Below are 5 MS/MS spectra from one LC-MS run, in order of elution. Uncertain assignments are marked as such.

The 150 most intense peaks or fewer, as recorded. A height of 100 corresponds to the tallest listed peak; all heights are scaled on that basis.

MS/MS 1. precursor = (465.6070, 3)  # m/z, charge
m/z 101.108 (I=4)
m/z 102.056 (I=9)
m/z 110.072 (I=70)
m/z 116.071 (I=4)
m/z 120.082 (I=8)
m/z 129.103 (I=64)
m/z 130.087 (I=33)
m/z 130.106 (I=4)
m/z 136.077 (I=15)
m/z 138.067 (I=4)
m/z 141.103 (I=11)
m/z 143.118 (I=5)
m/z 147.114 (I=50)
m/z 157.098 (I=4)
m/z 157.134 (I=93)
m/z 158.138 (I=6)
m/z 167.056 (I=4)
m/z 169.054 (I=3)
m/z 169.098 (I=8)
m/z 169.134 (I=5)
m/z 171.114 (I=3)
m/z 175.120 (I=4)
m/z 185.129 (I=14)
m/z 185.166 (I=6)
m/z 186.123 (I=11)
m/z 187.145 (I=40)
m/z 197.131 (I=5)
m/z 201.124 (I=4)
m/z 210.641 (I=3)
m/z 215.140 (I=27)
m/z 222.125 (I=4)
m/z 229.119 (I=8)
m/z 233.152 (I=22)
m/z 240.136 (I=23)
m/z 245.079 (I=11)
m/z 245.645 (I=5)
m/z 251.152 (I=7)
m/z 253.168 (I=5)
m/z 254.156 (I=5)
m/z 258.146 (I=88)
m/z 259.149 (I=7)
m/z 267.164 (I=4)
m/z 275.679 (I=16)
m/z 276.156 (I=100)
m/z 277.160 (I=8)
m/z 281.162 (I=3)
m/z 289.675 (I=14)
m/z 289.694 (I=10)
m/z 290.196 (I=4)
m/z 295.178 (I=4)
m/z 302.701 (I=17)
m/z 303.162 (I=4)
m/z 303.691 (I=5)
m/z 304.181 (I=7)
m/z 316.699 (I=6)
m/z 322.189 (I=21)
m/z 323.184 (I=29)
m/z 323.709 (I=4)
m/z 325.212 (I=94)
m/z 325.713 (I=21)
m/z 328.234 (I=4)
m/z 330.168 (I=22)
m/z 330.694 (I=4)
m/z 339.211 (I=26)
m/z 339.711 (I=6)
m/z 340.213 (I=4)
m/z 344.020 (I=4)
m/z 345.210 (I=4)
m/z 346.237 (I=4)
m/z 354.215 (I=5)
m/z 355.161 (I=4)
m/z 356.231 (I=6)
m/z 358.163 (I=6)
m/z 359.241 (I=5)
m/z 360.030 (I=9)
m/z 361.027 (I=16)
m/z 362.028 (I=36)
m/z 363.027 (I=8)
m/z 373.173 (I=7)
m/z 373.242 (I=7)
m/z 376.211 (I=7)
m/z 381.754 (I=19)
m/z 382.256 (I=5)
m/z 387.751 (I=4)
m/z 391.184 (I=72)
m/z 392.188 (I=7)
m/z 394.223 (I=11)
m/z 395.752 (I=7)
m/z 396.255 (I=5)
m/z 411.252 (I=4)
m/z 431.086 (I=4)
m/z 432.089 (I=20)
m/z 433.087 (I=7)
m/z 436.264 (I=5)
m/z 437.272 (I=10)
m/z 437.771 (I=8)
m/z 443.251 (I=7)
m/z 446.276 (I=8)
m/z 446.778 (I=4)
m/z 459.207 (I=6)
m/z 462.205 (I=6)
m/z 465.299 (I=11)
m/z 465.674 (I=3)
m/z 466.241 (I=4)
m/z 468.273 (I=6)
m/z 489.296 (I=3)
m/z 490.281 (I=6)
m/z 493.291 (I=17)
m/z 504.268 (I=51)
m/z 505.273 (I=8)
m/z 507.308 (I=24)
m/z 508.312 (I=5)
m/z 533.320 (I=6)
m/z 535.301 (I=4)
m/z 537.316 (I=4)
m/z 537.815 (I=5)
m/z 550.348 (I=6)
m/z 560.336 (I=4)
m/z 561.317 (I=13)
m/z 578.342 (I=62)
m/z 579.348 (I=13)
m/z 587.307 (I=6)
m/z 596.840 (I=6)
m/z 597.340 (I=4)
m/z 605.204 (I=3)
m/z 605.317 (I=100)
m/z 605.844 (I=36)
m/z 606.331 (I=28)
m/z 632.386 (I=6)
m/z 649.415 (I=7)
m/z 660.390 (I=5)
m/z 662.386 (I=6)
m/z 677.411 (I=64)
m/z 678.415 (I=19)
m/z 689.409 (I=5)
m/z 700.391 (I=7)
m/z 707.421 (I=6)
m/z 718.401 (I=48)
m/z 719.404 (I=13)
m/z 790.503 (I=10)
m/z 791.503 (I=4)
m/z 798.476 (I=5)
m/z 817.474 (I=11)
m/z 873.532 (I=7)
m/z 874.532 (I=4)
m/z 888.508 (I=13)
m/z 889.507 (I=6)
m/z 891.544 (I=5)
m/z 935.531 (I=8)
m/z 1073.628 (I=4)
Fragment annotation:
147.11 y1 +K
276.16 y2 +E
391.18 y3 +D
504.27 y4 +I
605.32 y5 +T
303.16 y5^2
718.40 y6 +L
817.47 y7 +V
888.51 y8 +A
1073.63 y9 +K(+57.02)
537.32 y9^2
605.84 y10^2 +H
662.39 y11^2 +L
185.13 b2 +AL
322.19 b3 +H
507.31 b4 +K(+57.02)
254.16 b4^2
578.34 b5 +A
289.68 b5^2
677.41 b6 +V
339.21 b6^2
790.50 b7 +L
395.75 b7^2
891.54 b8 +T
446.28 b8^2
560.34 b10^2 +ID
129.10 y1-18
130.09 y1-17
258.15 y2-18
373.17 y3-18
587.31 y5-18
700.39 y6-18
596.84 y10-18^2
304.18 b3-18
489.30 b4-18
490.28 b4-17
245.65 b4-17^2
561.32 b5-17
281.16 b5-17^2
660.39 b6-17
330.69 b6-17^2
873.53 b8-18
437.27 b8-18^2
157.13 a2
550.35 a5
649.42 a6
143.12 int AV-28
171.11 int AV
187.15 int LT-28
197.13 int LT-18
201.12 int ID-28
215.14 int LT
229.12 int ID
245.08 int DE
251.15 int LH
323.18 int HK(+57.02)
330.17 int TID
356.23 int K(+57.02)AV
358.16 int IDE
394.22 int HK(+57.02)A
443.25 int LTID
459.21 int TIDE
493.29 int HK(+57.02)AV
101.11 imm(K)
102.06 imm(E)
110.07 imm(H)
130.11 y1-18+i
158.14 a2+i
259.15 y2-18+i
277.16 y2+i
339.71 b6^2+i
340.21 b6^2+2i
392.19 y3+i
396.26 b7^2+i
437.77 b8-18^2+i
446.78 b8^2+i
505.27 y4+i
508.31 b4+i
537.82 y9^2+i
579.35 b5+i
597.34 y10-18^2+i
678.42 b6+i
719.40 y6+i
791.50 b7+i
874.53 b8-18+i
889.51 y8+i
Leading candidate: ALHK(+57.02)AVLTIDEK
Certainty: 90%
Alternatives: none found

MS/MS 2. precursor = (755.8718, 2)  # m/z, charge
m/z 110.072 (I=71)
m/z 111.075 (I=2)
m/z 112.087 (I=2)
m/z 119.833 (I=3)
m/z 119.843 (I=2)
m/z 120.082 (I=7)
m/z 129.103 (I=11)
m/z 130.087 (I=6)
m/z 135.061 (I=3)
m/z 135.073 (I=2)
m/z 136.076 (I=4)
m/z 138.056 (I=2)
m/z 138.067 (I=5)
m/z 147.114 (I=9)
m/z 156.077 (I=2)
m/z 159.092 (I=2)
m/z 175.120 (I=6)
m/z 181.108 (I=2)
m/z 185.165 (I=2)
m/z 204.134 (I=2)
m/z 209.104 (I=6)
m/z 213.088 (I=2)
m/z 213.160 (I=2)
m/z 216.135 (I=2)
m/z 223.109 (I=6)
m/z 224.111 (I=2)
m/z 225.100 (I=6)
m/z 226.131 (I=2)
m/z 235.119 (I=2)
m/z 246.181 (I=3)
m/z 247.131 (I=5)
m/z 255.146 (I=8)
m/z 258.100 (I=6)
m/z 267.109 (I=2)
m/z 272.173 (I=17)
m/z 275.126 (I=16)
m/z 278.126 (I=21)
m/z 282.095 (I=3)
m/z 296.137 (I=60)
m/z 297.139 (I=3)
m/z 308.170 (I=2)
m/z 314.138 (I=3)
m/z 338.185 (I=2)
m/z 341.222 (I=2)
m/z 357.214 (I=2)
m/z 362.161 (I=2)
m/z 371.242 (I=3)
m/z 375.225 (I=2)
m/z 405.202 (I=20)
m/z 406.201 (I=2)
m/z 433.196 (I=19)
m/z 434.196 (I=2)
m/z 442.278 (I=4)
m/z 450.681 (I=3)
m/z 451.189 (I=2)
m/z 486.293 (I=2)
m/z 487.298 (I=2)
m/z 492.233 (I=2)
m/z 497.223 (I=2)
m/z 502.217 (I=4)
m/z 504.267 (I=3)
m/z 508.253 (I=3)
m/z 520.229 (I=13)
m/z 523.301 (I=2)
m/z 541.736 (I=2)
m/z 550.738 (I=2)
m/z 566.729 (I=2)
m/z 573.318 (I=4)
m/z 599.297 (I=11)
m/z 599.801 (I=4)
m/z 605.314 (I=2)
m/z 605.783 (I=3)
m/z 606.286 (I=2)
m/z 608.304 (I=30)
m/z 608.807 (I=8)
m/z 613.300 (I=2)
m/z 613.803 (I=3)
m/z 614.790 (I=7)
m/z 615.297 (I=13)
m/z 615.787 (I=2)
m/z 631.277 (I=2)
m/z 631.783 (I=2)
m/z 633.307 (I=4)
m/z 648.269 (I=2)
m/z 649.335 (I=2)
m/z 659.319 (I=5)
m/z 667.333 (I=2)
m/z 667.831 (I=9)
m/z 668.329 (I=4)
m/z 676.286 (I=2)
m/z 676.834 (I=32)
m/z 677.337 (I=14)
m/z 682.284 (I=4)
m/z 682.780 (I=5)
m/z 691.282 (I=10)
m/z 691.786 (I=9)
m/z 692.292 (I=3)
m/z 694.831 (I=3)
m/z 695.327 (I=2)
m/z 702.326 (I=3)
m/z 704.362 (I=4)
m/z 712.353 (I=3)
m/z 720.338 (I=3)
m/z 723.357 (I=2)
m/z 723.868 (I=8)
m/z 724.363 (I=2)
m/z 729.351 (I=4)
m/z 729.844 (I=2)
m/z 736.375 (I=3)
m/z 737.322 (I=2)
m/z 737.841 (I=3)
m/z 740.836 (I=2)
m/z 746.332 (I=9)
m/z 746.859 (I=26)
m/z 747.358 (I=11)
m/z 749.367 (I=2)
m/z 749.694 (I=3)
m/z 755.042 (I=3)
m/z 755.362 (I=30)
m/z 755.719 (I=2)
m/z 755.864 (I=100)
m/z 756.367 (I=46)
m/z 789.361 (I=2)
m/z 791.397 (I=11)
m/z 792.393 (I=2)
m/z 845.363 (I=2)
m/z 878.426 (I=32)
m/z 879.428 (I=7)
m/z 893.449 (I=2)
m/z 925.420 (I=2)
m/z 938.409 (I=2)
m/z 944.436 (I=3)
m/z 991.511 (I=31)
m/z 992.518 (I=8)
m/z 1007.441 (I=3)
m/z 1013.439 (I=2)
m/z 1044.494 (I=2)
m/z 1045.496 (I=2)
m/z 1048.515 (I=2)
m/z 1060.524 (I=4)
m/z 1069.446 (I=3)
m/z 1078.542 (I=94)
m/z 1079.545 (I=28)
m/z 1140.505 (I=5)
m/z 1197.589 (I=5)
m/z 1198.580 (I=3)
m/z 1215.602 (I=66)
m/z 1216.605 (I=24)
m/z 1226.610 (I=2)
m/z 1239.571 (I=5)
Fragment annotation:
175.12 y1 +R
272.17 y2 +P
371.24 y3 +V
442.28 y4 +A
573.32 y5 +M
704.36 y6 +M
791.40 y7 +S
878.43 y8 +S
991.51 y9 +L
1078.54 y10 +S
1215.60 y11 +H
608.30 y11^2
676.83 y12^2 +H
712.35 y13^2 +A
296.14 b3 +SAH
433.20 b4 +H
520.23 b5 +S
633.31 b6 +L
1140.51 b11
1239.57 b12 +V
255.15 y2-17
1060.52 y10-18
1197.59 y11-18
599.30 y11-18^2
667.83 y12-18^2
278.13 b3-18
502.22 b5-18
615.30 b6-18
789.36 b8-18
405.20 a4
492.23 a5
605.31 a6
746.86 prec-18^2
755.86 prec^2
181.11 int AH-28
209.10 int AH
225.10 int HS
247.13 int HH-28
275.13 int HH
338.19 int HSL
362.16 int HHS
110.07 imm(H)
112.09 imm(R-17)
111.08 imm(H)+i
297.14 b3+i
406.20 a4+i
434.20 b4+i
599.80 y11-18^2+i
608.81 y11^2+i
668.33 y12-18^2+i
677.34 y12^2+i
747.36 prec-18^2+i
756.37 prec^2+i
792.39 y7+i
879.43 y8+i
992.52 y9+i
1079.55 y10+i
1216.61 y11+i
Leading candidate: SAHHSLSSMMAVPR
Certainty: 99%
Alternatives: none found
Source protein: Immunoglobulin heavy constant mu (IGHM, H9GZQ9)
Organism: Equus caballus
Cleavage: one end was not made by the enzyme

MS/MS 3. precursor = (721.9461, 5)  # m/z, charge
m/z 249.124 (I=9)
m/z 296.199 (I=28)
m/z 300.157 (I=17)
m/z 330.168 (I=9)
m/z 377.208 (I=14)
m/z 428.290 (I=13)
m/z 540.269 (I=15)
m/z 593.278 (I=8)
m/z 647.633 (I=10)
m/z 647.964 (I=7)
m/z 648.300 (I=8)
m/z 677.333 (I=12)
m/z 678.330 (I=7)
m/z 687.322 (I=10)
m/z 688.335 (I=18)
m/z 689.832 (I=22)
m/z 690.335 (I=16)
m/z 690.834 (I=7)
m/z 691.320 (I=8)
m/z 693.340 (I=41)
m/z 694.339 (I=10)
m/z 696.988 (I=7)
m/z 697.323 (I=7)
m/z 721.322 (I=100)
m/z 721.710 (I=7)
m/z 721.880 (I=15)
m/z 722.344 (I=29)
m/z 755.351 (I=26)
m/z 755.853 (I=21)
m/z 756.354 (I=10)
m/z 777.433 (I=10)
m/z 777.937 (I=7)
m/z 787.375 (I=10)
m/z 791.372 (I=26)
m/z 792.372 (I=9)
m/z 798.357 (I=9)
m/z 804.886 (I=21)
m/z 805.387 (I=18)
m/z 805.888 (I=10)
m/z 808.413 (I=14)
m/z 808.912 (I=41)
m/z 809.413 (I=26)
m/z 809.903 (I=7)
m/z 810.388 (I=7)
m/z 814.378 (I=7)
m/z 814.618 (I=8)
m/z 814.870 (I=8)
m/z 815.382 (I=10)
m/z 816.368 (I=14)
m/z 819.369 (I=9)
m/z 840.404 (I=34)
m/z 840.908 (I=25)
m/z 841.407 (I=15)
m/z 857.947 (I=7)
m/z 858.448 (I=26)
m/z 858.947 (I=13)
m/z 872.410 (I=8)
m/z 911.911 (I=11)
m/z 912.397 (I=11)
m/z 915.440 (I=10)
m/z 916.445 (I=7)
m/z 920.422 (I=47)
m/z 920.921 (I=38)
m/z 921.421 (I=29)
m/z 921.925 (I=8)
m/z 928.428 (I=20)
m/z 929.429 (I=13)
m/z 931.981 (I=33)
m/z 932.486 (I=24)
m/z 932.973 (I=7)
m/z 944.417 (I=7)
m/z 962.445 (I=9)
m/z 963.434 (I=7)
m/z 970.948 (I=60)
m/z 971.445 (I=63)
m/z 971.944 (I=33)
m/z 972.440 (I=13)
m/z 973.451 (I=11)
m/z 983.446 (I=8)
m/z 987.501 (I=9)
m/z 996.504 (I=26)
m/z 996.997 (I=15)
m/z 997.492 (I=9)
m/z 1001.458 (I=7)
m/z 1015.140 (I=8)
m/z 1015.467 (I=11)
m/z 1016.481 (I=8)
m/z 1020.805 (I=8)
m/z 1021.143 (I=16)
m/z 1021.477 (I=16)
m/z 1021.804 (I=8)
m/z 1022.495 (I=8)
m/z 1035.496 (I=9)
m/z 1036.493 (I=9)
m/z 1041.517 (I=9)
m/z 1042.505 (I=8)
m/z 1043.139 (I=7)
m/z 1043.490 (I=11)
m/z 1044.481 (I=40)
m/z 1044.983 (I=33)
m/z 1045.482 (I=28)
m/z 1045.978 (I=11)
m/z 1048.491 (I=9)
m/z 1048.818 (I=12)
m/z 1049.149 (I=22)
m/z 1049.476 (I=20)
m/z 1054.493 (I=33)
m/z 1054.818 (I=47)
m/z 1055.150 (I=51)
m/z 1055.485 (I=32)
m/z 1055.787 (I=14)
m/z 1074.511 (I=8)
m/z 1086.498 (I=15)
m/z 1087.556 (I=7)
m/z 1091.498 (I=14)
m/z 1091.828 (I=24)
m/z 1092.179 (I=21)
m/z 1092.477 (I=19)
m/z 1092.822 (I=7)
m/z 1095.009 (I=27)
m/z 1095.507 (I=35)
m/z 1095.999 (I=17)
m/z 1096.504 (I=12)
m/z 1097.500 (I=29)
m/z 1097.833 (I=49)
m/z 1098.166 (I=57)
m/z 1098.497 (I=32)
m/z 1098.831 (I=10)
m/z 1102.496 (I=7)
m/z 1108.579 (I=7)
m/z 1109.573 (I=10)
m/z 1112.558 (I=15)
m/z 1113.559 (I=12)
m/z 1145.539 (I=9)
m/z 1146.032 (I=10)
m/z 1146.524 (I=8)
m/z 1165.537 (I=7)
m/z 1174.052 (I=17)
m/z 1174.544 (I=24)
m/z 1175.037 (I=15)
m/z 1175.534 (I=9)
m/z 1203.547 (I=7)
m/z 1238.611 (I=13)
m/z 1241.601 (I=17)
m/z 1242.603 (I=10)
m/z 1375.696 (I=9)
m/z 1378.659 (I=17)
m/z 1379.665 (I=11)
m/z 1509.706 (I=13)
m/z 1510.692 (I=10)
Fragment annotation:
377.21 y3 +TEK
540.27 y4 +Y
677.33 y5 +H
791.37 y6 +N
928.43 y7 +H
1041.52 y8 +L
1112.56 y9 +A
1241.60 y10 +E
1378.66 y11 +H
689.83 y11^2
1509.71 y12 +M
755.35 y12^2
804.89 y13^2 +V
840.40 y14^2 +A
920.42 y15^2 +C(+57.02)
970.95 y16^2 +T
647.63 y16^3
1044.48 y17^2 +F
1095.01 y18^2 +T
1145.54 y19^2 +T
1174.05 y20^2 +G
1020.81 y25^3
1054.49 y26^3 +T
1097.50 y27^3 +E
330.17 y5-18^2
911.91 y15-17^2
962.45 y16-17^2
1086.50 y18-17^2
1165.54 y20-17^2
296.20 b3-18
249.12 int TF
647.96 y16^3+i
648.30 y16^3+2i
678.33 y5+i
690.34 y11^2+i
690.83 y11^2+2i
755.85 y12^2+i
756.35 y12^2+2i
792.37 y6+i
805.39 y13^2+i
805.89 y13^2+2i
840.91 y14^2+i
841.41 y14^2+2i
920.92 y15^2+i
921.42 y15^2+2i
921.93 y15^2+3i
929.43 y7+i
971.45 y16^2+i
971.94 y16^2+2i
972.44 y16^2+3i
1021.14 y25^3+i
1021.48 y25^3+2i
1021.80 y25^3+3i
1044.98 y17^2+i
1045.48 y17^2+2i
1045.98 y17^2+3i
1054.82 y26^3+i
1055.15 y26^3+2i
1055.49 y26^3+3i
1095.51 y18^2+i
1097.83 y27^3+i
1098.17 y27^3+2i
1098.50 y27^3+3i
1113.56 y9+i
1146.03 y19^2+i
1146.52 y19^2+2i
1174.54 y20^2+i
1175.04 y20^2+2i
1175.53 y20^2+3i
1242.60 y10+i
1379.67 y11+i
Leading candidate: LTVETN(+0.98)RWQQGTTFTC(+57.02)AVMHEALHNHYTEK via the M+2 peak
Certainty: 40%
Alternatives: LTVETNRWQQGTTFTC(+57.02)AVMHEALHNHYTEK via the M+3 peak, probability 20%; LTVETNRWQQ(+0.98)GTTFTC(+57.02)AVMHEALHNHYTEK via the M+2 peak, probability 15%; LTVETNRWQ(+0.98)QGTTFTC(+57.02)AVMHEALHNHYTEK via the M+2 peak, probability 15%

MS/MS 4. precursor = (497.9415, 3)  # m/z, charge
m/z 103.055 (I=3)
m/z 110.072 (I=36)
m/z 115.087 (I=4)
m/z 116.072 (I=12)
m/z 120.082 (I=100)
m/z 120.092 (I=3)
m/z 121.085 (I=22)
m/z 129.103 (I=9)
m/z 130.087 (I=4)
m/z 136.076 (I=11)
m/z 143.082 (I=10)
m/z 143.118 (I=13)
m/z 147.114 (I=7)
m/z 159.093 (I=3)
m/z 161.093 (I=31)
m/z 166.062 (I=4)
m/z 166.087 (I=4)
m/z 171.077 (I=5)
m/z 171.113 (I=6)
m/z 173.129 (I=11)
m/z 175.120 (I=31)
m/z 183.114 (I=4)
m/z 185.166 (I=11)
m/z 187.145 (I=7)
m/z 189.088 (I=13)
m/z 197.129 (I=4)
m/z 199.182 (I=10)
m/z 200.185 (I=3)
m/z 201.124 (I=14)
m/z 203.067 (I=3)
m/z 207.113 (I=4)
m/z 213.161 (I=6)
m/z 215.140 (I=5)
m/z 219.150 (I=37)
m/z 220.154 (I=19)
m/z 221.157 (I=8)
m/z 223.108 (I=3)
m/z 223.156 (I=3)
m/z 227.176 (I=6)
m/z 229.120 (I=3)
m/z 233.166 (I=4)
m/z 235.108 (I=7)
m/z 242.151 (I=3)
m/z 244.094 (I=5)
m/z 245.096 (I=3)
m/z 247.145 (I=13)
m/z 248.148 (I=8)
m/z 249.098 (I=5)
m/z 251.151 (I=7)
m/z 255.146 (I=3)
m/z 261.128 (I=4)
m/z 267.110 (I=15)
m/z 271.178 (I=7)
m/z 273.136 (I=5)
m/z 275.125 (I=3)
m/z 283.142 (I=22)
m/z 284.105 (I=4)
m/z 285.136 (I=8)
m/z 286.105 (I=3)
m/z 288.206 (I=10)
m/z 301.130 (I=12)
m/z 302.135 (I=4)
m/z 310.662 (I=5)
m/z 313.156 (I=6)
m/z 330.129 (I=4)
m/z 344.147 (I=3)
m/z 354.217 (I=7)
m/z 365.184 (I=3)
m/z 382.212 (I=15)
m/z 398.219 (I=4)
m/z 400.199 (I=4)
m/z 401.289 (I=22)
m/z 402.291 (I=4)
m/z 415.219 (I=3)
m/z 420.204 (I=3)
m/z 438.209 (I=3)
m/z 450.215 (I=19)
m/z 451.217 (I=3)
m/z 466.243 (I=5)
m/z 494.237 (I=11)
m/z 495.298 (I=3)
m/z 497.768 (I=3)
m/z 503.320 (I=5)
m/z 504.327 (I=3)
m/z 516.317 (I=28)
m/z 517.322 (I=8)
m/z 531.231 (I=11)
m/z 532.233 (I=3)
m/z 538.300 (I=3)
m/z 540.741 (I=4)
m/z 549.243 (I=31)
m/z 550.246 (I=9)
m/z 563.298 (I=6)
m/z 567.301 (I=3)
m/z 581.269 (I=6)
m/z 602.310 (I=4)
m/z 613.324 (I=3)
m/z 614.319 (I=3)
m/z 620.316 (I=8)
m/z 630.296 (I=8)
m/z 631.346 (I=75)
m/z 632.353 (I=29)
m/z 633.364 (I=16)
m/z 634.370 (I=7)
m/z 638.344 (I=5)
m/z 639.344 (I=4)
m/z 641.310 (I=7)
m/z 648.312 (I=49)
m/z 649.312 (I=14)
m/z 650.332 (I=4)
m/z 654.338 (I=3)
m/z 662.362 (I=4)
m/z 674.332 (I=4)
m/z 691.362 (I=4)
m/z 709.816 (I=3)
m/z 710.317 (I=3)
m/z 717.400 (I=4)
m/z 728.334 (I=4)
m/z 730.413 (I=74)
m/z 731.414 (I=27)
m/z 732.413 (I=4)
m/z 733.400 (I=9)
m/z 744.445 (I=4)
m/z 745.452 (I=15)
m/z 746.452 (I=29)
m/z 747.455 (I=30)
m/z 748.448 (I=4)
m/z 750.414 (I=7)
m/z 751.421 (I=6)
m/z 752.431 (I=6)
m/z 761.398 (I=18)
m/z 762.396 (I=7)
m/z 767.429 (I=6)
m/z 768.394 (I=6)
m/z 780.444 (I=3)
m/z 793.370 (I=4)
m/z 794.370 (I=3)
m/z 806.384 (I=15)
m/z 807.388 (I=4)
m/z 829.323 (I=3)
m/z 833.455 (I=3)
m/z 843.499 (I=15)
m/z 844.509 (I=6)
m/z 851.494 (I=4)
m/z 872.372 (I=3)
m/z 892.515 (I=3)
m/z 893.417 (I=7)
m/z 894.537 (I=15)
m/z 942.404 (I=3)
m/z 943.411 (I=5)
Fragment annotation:
175.12 y1 +R
288.21 y2 +L
401.29 y3 +I
516.32 y4 +D
631.35 y5 +D
730.41 y6 +V
843.50 y7 +L
267.11 b2 +EH
549.24 b5 +PGQ
275.13 b5^2
648.31 b6 +V
761.40 b7 +L
602.31 b11^2
271.18 y2-17
614.32 y5-17
249.10 b2-18
531.23 b5-18
650.33 b12-17^2
620.32 a6
733.40 a7
283.14 int PGQ
330.13 int VDD
344.15 int DDI
382.21 int PGQV
420.20 int HPGQ
495.30 int PGQVL
110.07 imm(H)
402.29 y3+i
517.32 y4+i
532.23 b5-18+i
550.25 b5+i
632.35 y5+i
649.31 b6+i
731.41 y6+i
732.41 y6+2i
762.40 b7+i
844.51 y7+i
Leading candidate: EHPGQVLVDDILR via the M+1 peak
Certainty: 99%
Alternatives: none found
Source protein: Fc gamma binding protein (FCGBP, A0A3Q2I7S8)
Organism: Equus caballus

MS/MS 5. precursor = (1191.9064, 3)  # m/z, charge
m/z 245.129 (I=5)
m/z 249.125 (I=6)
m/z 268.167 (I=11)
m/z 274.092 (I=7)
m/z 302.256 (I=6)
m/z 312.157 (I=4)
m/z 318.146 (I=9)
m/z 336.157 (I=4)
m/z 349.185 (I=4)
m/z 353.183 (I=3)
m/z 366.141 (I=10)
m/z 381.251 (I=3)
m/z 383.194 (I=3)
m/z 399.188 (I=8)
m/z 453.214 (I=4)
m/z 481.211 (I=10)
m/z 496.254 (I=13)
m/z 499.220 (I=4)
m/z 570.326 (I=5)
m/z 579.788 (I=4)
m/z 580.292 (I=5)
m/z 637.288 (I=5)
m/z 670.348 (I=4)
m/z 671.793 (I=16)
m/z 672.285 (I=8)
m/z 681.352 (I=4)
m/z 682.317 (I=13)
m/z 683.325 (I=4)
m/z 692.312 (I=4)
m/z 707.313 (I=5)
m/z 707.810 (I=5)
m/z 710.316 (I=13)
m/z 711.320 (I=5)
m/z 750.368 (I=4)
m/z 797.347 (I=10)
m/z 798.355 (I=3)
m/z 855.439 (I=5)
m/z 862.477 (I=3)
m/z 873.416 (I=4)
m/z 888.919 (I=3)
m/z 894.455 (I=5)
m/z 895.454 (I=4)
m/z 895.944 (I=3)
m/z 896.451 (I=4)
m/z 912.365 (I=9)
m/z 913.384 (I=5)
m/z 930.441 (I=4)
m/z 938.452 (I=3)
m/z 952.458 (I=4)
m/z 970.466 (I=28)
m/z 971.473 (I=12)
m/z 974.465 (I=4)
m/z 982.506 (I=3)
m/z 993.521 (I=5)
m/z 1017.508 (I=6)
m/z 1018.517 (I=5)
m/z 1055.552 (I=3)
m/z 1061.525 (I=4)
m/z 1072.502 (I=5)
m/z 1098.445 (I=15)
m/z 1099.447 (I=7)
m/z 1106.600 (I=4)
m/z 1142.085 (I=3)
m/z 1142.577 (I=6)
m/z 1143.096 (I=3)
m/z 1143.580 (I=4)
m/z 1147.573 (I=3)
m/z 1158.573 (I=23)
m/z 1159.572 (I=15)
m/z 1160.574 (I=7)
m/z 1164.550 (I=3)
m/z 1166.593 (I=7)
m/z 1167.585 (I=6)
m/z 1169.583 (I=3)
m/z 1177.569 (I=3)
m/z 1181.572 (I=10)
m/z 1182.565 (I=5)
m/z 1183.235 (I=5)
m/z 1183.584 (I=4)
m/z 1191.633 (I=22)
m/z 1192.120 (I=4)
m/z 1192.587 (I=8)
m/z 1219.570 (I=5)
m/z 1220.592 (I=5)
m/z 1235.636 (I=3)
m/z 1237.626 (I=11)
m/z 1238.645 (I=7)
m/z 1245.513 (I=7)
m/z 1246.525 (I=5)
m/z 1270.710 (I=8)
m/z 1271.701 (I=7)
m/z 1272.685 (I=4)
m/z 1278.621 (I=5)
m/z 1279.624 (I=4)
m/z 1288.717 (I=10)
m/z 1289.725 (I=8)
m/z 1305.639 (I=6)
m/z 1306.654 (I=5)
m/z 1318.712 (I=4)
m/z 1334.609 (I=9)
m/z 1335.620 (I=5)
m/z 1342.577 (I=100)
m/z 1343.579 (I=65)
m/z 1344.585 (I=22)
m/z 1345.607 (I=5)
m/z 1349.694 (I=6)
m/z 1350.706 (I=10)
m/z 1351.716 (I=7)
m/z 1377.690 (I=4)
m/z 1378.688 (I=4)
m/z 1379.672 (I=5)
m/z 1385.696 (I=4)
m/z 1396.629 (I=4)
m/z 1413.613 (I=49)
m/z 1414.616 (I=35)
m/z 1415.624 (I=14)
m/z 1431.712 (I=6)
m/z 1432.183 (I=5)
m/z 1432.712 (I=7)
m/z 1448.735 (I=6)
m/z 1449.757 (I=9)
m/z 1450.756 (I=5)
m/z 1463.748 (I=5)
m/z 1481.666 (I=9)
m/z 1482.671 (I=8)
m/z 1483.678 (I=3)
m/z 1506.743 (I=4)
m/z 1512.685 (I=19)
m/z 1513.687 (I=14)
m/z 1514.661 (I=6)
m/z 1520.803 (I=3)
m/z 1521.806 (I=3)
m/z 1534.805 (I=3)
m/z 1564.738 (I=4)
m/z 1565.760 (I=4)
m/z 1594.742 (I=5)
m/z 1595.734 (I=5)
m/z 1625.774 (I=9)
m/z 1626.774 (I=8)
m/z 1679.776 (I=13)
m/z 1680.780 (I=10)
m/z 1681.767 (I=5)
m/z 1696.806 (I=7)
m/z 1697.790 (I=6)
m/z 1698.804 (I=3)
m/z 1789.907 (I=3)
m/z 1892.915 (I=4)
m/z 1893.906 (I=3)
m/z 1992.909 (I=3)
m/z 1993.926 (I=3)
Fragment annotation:
349.19 y3 +SSR
496.25 y4 +F
682.32 y6 +AD
797.35 y7 +D
912.37 y8 +D
1098.45 y9 +W
1245.51 y10 +F
1342.58 y11 +P
671.79 y11^2
1413.61 y12 +A
707.31 y12^2
1512.69 y13 +V
1625.77 y14 +L
1696.81 y15 +A
1892.92 y17 +PV
1431.71 y27^2
249.13 b2 +TF
336.16 b3 +S
499.22 b4 +Y
710.32 b6 +PN
1017.51 b9 +PPL
1278.62 b12 +GGF
1379.67 b13 +T
1564.74 b15 +GQ
1679.78 b16 +D
245.13 y2-17
938.45 y17-17^2
318.15 b3-18
481.21 b4-18
692.31 b6-18
268.17 int PLG
312.16 int DPV
381.25 int PVAL
383.19 int DPVA
683.33 y6+i
707.81 y12^2+i
711.32 b6+i
798.36 y7+i
1018.52 b9+i
1099.45 y9+i
1246.53 y10+i
1279.62 b12+i
1343.58 y11+i
1344.59 y11+2i
1414.62 y12+i
1415.62 y12+2i
1513.69 y13+i
1626.77 y14+i
1680.78 b16+i
1893.91 y17+i
Leading candidate: TFSYPNPPLGGFTGQDPVALVAPFWDDADFSSR via the M+2 peak
Certainty: 99%
Alternatives: none found

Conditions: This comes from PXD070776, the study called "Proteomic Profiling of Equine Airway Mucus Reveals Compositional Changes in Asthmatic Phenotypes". Species: Equus caballus. Experimental condition: material: airway mucus from bronchoalveolar lavage fluid; extract: Alcian Blue precipitated mucus pellet, FASP tryptic digest. Enzyme used for proteolysis: trypsin. Note that the data were acquired on Q Exactive HF with HCD fragmentation.